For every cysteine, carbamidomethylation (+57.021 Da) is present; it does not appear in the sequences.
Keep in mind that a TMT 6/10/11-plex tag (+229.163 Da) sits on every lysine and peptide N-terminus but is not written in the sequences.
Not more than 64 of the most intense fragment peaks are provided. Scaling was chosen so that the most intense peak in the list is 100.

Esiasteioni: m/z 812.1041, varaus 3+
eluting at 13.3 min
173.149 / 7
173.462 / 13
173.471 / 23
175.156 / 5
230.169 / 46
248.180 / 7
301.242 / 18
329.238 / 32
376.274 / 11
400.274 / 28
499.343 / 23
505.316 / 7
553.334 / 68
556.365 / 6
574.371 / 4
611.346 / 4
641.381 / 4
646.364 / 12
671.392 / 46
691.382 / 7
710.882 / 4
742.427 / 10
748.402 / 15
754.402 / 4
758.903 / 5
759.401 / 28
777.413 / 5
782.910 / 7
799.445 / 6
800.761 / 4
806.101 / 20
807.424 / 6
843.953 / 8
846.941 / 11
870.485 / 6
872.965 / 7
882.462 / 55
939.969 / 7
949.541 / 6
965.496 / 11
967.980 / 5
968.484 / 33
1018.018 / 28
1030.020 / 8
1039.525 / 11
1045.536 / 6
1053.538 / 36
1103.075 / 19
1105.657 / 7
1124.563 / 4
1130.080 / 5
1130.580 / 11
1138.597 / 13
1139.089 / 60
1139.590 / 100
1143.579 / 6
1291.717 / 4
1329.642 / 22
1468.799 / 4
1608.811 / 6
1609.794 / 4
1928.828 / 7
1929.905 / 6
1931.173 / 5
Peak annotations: y6^2 at 553.334 | y14^2 at 882.462 | b5 at 671.392 | cleaved tag at 230.169 | y18^2 at 1053.538 | y16^2 at 968.484 | b1 at 329.238 | y17^2 at 1018.018 | b2 at 400.274 | b3 at 499.343 | b13 at 1329.642 | precursor-18^3 at 806.101 | a1 at 301.242 | y5 at 748.402 | y8^2 at 646.364 | y1 at 376.274 | y13^2 at 846.941 | b17^2 at 965.496 | b6 at 742.427 | b18^2 at 1030.020 | b14^2 at 843.953 | y11^2 at 782.910 | y4 at 691.382 | y2 at 505.316 | y15^2 at 939.969 | y6 at 1105.657 | b11 at 1143.579 | b8 at 870.485 | b7 at 799.445 | b4 at 556.365 | y10^2 at 754.402 | y8 at 1291.717 | y9^2 at 710.882
Ranking:
#1 VAVGDAGAGSEADKGGEEK | 0.99
PTMs: only the fixed ones | Elemental formula: C94[13C]12H175N24[15N]3O37 | Theoretical neutral mass: 2433.2956 Da | Mass error: -2.1 ppm | Bond coverage: 16 of 18 | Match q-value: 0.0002 | Protein: LYR family protein (CTHT_0012300, G0S145) | Protein positions: 579-597 | Taxon: Chaetomium thermophilum | Measured neutral mass: 2433.290 Da | Order not shown by the fragments: A12-D13, G16-E17

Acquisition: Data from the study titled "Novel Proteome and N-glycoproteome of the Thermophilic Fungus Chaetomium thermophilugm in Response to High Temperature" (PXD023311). This one is from Thermochaetoides thermophila. Protease: trypsin. Note that the data were acquired on Q Exactive Plus with HCD fragmentation.